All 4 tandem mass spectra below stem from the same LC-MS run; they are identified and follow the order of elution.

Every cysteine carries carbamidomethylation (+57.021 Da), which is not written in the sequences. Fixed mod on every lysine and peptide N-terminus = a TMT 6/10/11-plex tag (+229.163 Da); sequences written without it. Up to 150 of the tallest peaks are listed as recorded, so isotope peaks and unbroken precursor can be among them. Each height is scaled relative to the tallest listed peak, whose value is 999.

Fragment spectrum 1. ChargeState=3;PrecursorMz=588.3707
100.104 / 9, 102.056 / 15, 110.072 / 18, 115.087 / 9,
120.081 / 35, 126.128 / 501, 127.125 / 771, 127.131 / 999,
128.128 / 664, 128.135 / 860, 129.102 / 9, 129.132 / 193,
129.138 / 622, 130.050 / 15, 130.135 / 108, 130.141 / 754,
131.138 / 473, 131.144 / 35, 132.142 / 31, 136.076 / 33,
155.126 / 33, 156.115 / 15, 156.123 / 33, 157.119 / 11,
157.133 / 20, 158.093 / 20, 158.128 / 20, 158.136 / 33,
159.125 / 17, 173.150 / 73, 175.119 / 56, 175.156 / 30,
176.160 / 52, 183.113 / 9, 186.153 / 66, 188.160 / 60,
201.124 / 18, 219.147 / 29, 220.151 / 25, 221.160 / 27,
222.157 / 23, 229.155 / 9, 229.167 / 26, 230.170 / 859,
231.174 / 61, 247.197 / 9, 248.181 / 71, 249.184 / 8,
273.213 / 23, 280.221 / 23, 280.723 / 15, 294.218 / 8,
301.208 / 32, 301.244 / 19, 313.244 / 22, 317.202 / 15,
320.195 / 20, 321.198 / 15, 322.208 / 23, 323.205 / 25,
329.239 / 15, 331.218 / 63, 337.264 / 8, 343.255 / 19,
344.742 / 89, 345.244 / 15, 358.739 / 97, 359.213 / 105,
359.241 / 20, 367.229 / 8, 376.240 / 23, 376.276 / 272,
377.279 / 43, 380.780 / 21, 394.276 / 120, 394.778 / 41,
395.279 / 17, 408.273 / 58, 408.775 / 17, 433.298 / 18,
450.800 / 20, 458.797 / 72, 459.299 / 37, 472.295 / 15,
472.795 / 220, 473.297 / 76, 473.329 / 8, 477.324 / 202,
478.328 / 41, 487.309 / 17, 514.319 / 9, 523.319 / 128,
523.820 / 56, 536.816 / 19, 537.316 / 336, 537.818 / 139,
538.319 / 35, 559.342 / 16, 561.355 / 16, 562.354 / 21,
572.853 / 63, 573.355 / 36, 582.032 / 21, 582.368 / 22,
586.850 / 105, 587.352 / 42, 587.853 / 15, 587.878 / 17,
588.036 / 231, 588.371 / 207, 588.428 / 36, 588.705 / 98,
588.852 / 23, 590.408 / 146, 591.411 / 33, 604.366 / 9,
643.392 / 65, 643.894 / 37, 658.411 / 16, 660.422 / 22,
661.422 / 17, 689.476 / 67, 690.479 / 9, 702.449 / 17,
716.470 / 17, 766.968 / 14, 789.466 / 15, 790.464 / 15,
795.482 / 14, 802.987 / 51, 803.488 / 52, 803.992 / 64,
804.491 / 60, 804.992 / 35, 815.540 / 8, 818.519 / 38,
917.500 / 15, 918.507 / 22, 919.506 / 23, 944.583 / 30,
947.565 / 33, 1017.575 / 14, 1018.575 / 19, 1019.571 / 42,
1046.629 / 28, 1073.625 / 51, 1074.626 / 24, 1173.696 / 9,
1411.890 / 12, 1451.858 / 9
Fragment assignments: 376.276 y1 +K, 477.324 y2 +T, 590.408 y3 +L, 689.476 y4 +V, 818.519 y5 +E, 947.565 y6 +E, 1046.629 y7 +V, 702.449 y8++ +K, 359.213 b1 +E, 716.470 b2 +K, 358.739 b2++, 815.540 b3 +V, 408.273 b3++, 944.583 b4 +E, 472.795 b4++, 1073.625 b5 +E, 537.316 b5++, 643.392 b7++ +VL, 331.218 a1, 582.032 parent-H2O+++, 588.036 parent+++, 102.056 imm. E, 230.170 cleaved tag, 126.128 reporter ion, 127.125 reporter ion, 127.131 reporter ion, 128.128 reporter ion, 128.135 reporter ion, 129.132 reporter ion, 129.138 reporter ion, 130.135 reporter ion, 130.141 reporter ion, 131.138 reporter ion, 131.144 reporter ion, 132.142 reporter ion 13C, 231.174 cleaved tag 13C, 359.241 b2++ 13C, 377.279 y1 13C, 408.775 b3++ 13C, 473.297 b4++ 13C, 478.328 y2 13C, 537.818 b5++ 13C, 538.319 b5++ 13C2, 582.368 parent-H2O+++ 13C, 588.371 parent+++ 13C, 588.705 parent+++ 13C2, 591.411 y3 13C, 643.894 b7++ 13C, 690.479 y4 13C, 1074.626 b5 13C
What it could be: {"EKVEEVLTK picked at isotope +1": "confident"}

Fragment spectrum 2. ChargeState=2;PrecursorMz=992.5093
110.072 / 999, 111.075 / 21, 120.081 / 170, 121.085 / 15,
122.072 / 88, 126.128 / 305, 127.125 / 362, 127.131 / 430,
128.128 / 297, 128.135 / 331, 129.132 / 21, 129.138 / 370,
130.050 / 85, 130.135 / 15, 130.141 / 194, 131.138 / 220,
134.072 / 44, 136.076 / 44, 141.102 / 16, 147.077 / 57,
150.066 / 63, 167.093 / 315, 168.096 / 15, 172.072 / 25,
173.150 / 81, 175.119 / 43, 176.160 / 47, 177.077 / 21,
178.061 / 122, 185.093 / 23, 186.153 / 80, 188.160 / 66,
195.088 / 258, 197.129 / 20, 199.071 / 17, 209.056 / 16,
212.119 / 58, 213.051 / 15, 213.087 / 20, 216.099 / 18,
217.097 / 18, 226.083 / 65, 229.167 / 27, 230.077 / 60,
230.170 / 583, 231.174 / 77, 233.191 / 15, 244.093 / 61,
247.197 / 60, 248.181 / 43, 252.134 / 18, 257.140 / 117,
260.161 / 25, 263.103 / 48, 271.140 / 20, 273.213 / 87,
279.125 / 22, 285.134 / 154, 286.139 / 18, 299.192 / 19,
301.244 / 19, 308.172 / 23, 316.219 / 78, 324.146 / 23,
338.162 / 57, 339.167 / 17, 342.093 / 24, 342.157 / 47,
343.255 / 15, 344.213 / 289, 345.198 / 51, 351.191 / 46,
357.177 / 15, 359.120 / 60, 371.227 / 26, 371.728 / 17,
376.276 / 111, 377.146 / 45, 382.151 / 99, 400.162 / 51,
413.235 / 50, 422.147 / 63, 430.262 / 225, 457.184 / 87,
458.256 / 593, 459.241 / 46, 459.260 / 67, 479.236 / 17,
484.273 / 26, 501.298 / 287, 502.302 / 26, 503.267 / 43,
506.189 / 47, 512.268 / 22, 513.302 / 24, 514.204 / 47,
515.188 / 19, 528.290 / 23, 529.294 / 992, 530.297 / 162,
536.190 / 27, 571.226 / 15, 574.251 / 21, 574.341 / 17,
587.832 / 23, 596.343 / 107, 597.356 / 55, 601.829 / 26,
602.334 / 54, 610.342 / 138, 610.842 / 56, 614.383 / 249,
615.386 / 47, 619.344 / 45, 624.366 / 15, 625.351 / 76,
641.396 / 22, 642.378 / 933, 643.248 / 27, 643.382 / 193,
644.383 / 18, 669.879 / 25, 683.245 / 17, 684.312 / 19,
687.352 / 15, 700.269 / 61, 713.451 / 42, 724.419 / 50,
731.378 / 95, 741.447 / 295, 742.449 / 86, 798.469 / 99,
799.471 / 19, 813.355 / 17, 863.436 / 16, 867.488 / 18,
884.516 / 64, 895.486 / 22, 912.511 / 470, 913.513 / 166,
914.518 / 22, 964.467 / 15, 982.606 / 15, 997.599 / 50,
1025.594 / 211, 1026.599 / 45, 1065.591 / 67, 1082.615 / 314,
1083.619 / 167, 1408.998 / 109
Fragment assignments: 147.077 y1 +Q, 260.161 y2 +I, 344.213 b1 +N, 458.256 b2 +N, 529.294 b3 +A, 642.378 b4 +I, 741.447 b5 +V, 798.469 b6 +G, 912.511 b7 +N, 1025.594 b8 +I, 1082.615 b9 +G, 610.342 b10++ +H, 512.268 b3-NH3, 624.366 b4-H2O, 625.351 b4-NH3, 724.419 b5-NH3, 895.486 b7-NH3, 1065.591 b9-NH3, 601.829 b10-NH3++, 316.219 a1, 430.262 a2, 501.298 a3, 614.383 a4, 713.451 a5, 884.516 a7, 997.599 a8, 167.093 int GH-CO, 172.072 int GN, 195.088 int GH, 216.099 int NE-CO, 226.083 int NE-H2O, 230.077 int DN, 244.093 int NE, 257.140 int HF-CO, 263.103 int FD, 271.140 int VGN, 285.134 int HF, 308.172 int IGH, 339.167 int NEI-H2O, 342.157 int GHF, 357.177 int NEI, 359.120 int DNE, 377.146 int FDN, 400.162 int HFD, 457.184 int GHFD, 506.189 int FDNE, 514.204 int HFDN, 110.072 imm. H, 120.081 imm. F, 230.170 cleaved tag, 126.128 reporter ion, 127.125 reporter ion, 127.131 reporter ion, 128.128 reporter ion, 128.135 reporter ion, 129.132 reporter ion, 129.138 reporter ion, 130.135 reporter ion, 130.141 reporter ion, 131.138 reporter ion, 111.075 imm. H 13C, 121.085 imm. F 13C, 168.096 int GH-CO 13C, 231.174 cleaved tag 13C, 286.139 int HF 13C, 459.260 b2 13C, 502.302 a3 13C, 530.297 b3 13C, 610.842 b10++ 13C, 615.386 a4 13C, 643.382 b4 13C, 644.383 b4 13C2, 742.449 b5 13C, 799.471 b6 13C, 913.513 b7 13C, 914.518 b7 13C2, 1026.599 b8 13C, 1083.619 b9 13C
What it could be: {"NNAIVGNIGHFDNEIQ": "confident"}

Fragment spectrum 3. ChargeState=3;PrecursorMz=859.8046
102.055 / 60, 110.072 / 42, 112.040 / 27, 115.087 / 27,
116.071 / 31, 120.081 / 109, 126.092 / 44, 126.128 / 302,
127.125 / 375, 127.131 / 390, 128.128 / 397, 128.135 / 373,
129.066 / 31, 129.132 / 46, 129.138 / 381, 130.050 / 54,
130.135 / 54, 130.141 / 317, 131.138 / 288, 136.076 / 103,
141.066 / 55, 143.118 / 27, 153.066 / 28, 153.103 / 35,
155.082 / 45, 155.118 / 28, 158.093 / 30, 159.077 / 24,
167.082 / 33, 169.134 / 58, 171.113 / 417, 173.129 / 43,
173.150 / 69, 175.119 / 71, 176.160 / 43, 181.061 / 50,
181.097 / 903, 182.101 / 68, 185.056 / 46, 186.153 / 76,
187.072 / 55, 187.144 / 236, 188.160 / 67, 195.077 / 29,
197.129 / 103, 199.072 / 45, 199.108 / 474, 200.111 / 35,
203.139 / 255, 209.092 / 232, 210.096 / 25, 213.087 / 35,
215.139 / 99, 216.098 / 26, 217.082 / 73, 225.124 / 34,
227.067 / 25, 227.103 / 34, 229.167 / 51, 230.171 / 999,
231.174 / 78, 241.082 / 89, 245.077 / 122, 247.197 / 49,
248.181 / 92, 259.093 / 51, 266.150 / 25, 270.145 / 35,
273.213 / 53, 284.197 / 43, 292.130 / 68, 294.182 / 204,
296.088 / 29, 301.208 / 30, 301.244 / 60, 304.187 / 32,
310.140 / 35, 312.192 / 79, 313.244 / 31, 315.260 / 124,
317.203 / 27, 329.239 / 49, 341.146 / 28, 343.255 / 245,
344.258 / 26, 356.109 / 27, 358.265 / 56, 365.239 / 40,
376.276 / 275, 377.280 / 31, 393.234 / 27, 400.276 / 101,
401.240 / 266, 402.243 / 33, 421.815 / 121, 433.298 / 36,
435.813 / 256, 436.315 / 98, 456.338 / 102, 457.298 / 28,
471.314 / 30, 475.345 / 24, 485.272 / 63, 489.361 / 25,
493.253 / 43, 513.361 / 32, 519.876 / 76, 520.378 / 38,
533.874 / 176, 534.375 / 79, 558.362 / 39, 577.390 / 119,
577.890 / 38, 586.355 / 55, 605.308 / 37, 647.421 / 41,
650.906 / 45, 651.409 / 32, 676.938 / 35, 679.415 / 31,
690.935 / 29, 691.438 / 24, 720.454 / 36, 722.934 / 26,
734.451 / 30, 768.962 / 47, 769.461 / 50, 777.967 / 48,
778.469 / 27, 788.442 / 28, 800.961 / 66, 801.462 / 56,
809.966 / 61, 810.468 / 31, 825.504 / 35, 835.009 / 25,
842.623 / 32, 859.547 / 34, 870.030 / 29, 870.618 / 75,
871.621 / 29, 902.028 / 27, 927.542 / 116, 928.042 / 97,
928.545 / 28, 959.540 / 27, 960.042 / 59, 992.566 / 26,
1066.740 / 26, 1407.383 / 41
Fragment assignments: 203.139 y2 +IA, 304.187 y3 +T, 401.240 y4 +P, 343.255 b1 +L, 456.338 b2 +L, 513.361 b3 +G, 870.618 b4 +K, 435.813 b4++, 1066.740 b6 +PV, 533.874 b6++, 577.390 b7++ +S, 650.906 b8++ +M(ox), 679.415 b9++ +G, 722.934 b10++ +S, 809.966 b12++ +SS, 902.028 b14++ +LA, 959.540 b15++ +D, 800.961 b12-H2O++, 315.260 a1, 842.623 a4, 102.055 imm. E, 230.171 cleaved tag, 126.128 reporter ion, 127.125 reporter ion, 127.131 reporter ion, 128.128 reporter ion, 128.135 reporter ion, 129.132 reporter ion, 129.138 reporter ion, 130.135 reporter ion, 130.141 reporter ion, 131.138 reporter ion, 231.174 cleaved tag 13C, 344.258 b1 13C, 402.243 y4 13C, 436.315 b4++ 13C, 534.375 b6++ 13C, 577.890 b7++ 13C, 651.409 b8++ 13C, 801.462 b12-H2O++ 13C, 810.468 b12++ 13C, 871.621 b4 13C, 960.042 b15++ 13C
What it could be: {"LLGKPVSM(ox)GSSSLADEEPTIA picked at isotope +1": "confident"}

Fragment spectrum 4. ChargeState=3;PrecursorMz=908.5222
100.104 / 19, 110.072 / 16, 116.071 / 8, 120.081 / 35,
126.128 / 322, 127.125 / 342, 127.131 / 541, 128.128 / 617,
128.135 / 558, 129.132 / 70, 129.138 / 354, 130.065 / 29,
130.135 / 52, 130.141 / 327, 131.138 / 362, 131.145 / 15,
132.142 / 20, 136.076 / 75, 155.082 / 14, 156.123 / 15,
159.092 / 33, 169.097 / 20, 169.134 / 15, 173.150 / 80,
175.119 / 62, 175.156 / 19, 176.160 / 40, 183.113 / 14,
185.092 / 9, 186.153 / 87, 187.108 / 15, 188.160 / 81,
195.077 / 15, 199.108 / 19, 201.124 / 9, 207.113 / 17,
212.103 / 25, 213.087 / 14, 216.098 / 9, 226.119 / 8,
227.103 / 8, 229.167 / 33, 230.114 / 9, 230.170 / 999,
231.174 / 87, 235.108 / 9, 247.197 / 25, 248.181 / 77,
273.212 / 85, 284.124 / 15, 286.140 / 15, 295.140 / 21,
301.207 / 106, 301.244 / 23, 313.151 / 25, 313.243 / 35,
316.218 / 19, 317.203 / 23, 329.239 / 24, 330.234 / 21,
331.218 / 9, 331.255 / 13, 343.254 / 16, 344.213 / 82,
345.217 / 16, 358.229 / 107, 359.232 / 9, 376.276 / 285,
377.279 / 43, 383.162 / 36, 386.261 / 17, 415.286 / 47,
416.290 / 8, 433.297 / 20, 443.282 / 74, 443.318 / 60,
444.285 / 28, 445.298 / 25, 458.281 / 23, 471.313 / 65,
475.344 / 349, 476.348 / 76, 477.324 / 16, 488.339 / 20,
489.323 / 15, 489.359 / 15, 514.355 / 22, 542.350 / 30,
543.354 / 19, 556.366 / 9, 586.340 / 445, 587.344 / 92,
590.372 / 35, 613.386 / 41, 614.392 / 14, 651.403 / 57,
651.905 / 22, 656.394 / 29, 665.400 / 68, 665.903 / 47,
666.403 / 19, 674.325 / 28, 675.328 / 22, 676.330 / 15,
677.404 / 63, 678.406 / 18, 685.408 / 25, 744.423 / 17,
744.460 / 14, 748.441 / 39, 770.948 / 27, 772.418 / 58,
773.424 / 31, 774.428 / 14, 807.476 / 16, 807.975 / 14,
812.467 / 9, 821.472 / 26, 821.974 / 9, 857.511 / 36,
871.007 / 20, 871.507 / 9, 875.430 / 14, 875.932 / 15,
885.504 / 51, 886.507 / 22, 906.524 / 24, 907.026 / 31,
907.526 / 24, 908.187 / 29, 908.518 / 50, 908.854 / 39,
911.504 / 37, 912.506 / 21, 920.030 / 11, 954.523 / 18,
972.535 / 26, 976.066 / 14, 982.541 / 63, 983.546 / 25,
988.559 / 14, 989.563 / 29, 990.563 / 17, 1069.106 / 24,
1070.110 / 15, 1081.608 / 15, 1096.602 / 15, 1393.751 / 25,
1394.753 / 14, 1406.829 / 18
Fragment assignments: 376.276 y1 +K, 475.344 y2 +V, 590.372 y3 +D, 677.404 y4 +S, 748.441 y5 +A, 911.504 y6 +Y, 982.541 y7 +A, 1081.608 y8 +V, 1393.751 y11 +PNT, 976.066 y14++ +ISK, 1069.106 y15++ +W, 301.207 b1 +A, 358.229 b2 +G, 471.313 b3 +L, 586.340 b4 +D, 772.418 b5 +W, 885.504 b6 +I, 972.535 b7 +S, 665.400 b8++ +K, 770.948 b10++ +PN, 821.472 b11++ +T, 871.007 b12++ +V, 906.524 b13++ +A, 954.523 b7-H2O, 656.394 b8-H2O++, 812.467 b11-H2O++, 273.212 a1, 330.234 a2, 443.318 a3, 744.423 a5, 857.511 a6, 908.187 parent+++, 183.113 int IS-H2O, 201.124 int IS, 207.113 int AY-CO, 212.103 int PN, 216.098 int NT, 235.108 int AY, 286.140 int GLD, 295.140 int PNT-H2O, 313.151 int PNT, 445.298 int SK, 542.350 int SKP, 744.460 int WISK, 136.076 imm. Y, 159.092 imm. W, 230.170 cleaved tag, 126.128 reporter ion, 127.125 reporter ion, 127.131 reporter ion, 128.128 reporter ion, 128.135 reporter ion, 129.132 reporter ion, 129.138 reporter ion, 130.135 reporter ion, 130.141 reporter ion, 131.138 reporter ion, 131.145 reporter ion, 132.142 reporter ion 13C, 231.174 cleaved tag 13C, 359.232 b2 13C, 377.279 y1 13C, 476.348 y2 13C, 543.354 int SKP 13C, 587.344 b4 13C, 665.903 b8++ 13C, 666.403 b8++ 13C2, 678.406 y4 13C, 773.424 b5 13C, 774.428 b5 13C2, 821.974 b11++ 13C, 871.507 b12++ 13C, 886.507 b6 13C, 907.026 b13++ 13C, 907.526 b13++ 13C2, 908.518 parent+++ 13C, 908.854 parent+++ 13C2, 912.506 y6 13C, 983.546 y7 13C, 1394.753 y11 13C
What it could be: {"AGLDWISKPNTVAYASDVK picked at isotope +1": "confident"}

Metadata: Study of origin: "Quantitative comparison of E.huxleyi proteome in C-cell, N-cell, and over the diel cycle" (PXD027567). This one is from Emiliania huxleyi. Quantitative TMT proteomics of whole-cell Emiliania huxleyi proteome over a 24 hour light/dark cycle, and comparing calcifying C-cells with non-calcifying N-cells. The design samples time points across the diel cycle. The enzyme used for digestion was trypsin. Run on Q Exactive HF, fragmented with HCD.